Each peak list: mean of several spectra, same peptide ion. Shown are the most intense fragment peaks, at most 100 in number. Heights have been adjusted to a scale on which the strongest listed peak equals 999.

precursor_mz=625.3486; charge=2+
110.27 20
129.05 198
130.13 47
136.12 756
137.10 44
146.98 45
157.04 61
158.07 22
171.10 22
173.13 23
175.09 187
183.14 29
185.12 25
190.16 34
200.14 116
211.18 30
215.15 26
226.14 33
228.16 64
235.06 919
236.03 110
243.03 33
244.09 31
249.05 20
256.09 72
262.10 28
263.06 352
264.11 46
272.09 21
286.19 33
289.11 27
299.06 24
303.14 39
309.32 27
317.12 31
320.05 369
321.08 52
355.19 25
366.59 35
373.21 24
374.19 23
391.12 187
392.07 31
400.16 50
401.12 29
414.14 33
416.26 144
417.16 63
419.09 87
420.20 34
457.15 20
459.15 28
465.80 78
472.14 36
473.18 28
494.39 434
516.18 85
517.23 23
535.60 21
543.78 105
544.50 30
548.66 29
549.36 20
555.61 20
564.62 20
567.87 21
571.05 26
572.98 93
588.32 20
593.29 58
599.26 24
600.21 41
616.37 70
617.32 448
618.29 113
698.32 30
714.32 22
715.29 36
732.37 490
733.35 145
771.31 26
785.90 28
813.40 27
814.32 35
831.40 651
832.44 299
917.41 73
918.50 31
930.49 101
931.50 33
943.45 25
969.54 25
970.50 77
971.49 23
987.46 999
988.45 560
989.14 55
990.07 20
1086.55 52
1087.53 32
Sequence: YVGVVDTVNKR
P(correct): 99%
Modified residues: none | Monoisotopic mass: 1248.6826 Da | Explained intensity: 69% | Backbone bonds with an ion: 10 of 10
Assignments: 987.46 (y9), 235.06 (a2), 831.40 (y7), 988.45 (y9 M+1), 732.37 (y6), 617.32 (y5), 494.39 (y9++), 320.05 (b3), 263.06 (b2), 832.44 (y7 M+1), 175.09 (y1), 391.12 (a4), 733.35 (y6 M+1), 416.26 (y7++), 618.29 (y5 M+1), 543.78 (y10++), 930.49 (y8), 419.09 (b4), 516.18 (y4), 970.50 (y9-NH3), 417.16 (y3), 157.04 (y1-H2O), 1086.55 (y10), 400.16 (y3-NH3), 303.14 (y2), 715.29 (y6-NH3), 420.20 (b4 M+1), 931.50 (y8 M+1), 1087.53 (y10 M+1), 813.40 (y7-H2O), 969.54 (y9-H2O), 599.26 (y5-H2O), 971.49 (y9-NH3 M+1), 517.23 (y4 M+1), 714.32 (y6-H2O)

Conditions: This sample is of Zea mays origin. Fragmented by HCD. Expect fragment mass errors of up to 0.5 m/z.